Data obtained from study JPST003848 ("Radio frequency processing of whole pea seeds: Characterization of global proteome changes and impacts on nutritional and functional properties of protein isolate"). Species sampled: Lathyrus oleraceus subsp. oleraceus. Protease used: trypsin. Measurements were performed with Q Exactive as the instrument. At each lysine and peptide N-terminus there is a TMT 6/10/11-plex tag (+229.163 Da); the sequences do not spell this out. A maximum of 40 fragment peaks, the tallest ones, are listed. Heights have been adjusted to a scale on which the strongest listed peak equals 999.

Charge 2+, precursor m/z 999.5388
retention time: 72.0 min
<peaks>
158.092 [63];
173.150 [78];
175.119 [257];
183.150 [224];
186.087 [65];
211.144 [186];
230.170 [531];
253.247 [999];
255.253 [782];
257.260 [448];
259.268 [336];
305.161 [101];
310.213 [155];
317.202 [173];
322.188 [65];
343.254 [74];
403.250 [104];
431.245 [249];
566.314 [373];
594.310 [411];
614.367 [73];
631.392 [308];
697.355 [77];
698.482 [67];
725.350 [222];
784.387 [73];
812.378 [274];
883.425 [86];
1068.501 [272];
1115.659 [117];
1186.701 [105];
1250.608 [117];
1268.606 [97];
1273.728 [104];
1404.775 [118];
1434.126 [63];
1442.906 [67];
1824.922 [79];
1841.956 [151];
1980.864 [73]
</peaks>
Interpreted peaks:
158.092  y1-NH3
175.119  y1
183.150  int(PI-CO)
186.087  int(GQ)
211.144  int(PI)
230.170  cleaved tag
305.161  y2-NH3
310.213  int(VPI)
317.202  b1
322.188  y2
403.250  a2
431.245  b2
566.314  a3
594.310  b3
614.367  y5-NH3
631.392  y5
697.355  a4
725.350  b4
784.387  a5
812.378  b5
883.425  b6
1068.501  b8
1115.659  y10
1186.701  y11
1250.608  b10-H2O
1268.606  b10
1273.728  y12
1404.775  y13
Top hit: SNYMSAGQISVPIVFR
Estimated confidence: 99%
Lower-ranked matches: none in contention
PTMs: only the fixed ones
Calculated mass: 1997.0607 Da
Matched intensity: 61%
Backbone bonds with an ion: 11 of 15
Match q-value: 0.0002
Precursor neutral mass: 1997.063 Da
Residues whose order the peaks leave open: G7-Q8, I9-S10, P12-V14